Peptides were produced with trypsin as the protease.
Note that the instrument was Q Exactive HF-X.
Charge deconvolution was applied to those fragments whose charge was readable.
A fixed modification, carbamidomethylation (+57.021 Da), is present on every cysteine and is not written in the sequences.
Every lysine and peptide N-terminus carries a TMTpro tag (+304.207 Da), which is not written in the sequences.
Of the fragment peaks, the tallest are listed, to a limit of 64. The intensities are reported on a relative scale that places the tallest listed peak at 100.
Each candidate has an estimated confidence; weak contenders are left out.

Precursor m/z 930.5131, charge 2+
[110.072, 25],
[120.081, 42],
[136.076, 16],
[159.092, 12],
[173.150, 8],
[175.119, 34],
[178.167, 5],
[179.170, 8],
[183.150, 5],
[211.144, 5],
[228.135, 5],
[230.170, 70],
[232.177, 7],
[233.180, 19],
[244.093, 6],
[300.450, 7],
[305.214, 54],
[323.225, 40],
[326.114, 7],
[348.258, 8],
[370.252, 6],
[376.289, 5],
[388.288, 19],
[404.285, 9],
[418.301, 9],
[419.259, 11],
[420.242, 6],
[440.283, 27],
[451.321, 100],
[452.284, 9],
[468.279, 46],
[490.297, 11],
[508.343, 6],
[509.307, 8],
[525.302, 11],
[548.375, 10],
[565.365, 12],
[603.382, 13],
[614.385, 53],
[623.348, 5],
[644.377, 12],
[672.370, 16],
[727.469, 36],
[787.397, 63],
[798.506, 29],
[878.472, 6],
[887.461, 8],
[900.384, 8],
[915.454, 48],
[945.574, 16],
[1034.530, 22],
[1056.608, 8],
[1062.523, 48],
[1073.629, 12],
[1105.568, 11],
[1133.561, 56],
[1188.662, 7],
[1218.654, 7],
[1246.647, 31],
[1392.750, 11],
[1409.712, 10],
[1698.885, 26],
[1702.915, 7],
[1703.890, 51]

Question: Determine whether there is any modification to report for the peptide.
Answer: No, none.

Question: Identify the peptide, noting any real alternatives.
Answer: YGFDQFALYK (99%)

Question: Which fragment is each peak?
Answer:
ion	m/z
y(1)+	451.321
b(4)+	787.397
b(7)+	1133.561
tag ion	305.214
y(2)+	614.385
b(5)+	915.454
b(6)+	1062.523
b(1)+	468.279
Imm-F	120.081
y(3)+	727.469
b(8)+	1246.647
y(4)+	798.506
a(1)+	440.283
a(6)+	1034.530
Imm-Y	136.076
b(3)+	672.370
y(5)+	945.574
a(3)+	644.377
y(6)+	1073.629
y(9)+	1392.750
b(2)+	525.302
a(7)+	1105.568
b(9)+	1409.712
a(5)+	887.461
y(6)-NH3+	1056.608
y(7)+	1188.662
a(8)+	1218.654
int. DQ	244.093

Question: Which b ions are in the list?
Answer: b1, b2, b3, b4, b5, b6, b7, b8 and b9.